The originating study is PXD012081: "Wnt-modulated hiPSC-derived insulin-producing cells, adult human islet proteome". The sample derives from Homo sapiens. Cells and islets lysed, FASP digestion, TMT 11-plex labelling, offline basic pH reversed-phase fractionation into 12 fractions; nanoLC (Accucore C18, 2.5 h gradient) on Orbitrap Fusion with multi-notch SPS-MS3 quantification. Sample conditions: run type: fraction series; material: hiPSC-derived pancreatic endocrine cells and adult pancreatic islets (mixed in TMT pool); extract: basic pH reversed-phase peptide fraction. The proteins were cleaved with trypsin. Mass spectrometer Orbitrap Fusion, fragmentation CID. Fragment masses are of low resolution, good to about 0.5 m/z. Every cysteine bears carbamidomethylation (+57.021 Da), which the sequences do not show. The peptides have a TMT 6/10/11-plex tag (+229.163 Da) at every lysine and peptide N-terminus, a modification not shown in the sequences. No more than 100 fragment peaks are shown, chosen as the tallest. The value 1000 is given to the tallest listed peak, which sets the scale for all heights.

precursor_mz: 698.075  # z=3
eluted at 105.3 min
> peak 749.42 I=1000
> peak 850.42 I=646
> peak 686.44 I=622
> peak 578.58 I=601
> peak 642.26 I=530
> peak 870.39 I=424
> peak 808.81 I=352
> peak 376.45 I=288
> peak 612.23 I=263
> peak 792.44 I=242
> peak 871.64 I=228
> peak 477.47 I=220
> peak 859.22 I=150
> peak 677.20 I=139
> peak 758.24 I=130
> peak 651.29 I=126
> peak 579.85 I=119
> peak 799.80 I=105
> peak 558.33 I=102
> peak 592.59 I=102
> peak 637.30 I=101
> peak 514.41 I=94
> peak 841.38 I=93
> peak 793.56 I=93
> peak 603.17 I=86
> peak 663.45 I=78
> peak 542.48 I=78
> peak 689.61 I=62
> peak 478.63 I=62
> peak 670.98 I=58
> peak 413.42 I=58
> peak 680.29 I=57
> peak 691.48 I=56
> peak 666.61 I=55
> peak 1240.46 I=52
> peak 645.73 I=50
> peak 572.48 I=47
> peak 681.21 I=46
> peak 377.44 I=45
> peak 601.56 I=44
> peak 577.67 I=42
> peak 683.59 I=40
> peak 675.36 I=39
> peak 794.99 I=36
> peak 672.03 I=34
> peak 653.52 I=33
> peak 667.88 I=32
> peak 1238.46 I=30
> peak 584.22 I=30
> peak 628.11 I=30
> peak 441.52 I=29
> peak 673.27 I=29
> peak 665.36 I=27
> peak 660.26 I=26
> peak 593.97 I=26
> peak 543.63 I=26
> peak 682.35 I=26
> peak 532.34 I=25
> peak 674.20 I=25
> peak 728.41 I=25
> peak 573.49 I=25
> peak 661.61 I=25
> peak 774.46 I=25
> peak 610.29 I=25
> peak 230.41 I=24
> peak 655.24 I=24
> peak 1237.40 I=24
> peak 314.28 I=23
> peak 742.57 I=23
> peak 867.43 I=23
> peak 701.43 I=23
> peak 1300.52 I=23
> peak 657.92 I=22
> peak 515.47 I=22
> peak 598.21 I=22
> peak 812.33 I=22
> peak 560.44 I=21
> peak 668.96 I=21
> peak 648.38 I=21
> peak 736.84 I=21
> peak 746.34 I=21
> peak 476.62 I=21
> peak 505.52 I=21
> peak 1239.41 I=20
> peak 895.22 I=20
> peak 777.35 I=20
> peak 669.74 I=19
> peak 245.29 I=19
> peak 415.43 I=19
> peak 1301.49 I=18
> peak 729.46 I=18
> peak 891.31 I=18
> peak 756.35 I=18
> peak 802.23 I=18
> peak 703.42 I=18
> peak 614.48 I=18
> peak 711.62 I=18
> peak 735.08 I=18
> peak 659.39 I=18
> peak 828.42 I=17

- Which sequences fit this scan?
  QTIIGQPM[Oxidation]SVTITTK
Certainty: 0.99

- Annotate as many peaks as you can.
  376.45 → y1
477.47 → y2
578.58 → y3
691.48 → y4
792.44 → y5
612.23 → y9 2+
572.48 → b3
742.57 → b5
870.39 → b6
651.29 → b10 2+
758.24 → b12 2+
808.81 → b13 2+
560.44 → y3-H2O
603.17 → y9-H2O 2+
592.59 → b9-H2O 2+
642.26 → b10-H2O 2+
799.80 → b13-H2O 2+
850.42 → b14-H2O 2+
859.22 → b14 2+ or y14-H2O 2+
377.44 → y1 isotope
478.63 → y2 isotope
793.56 → y5 isotope

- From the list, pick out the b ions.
  b3, b5, b6, b10, b12 and b13.

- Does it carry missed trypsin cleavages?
  No, none.

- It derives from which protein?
  Tripartite motif-containing protein 2 (TRIM2, Q9C040), residues 337 to 351.

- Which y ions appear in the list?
  y1, y2, y3, y4, y5 and y9.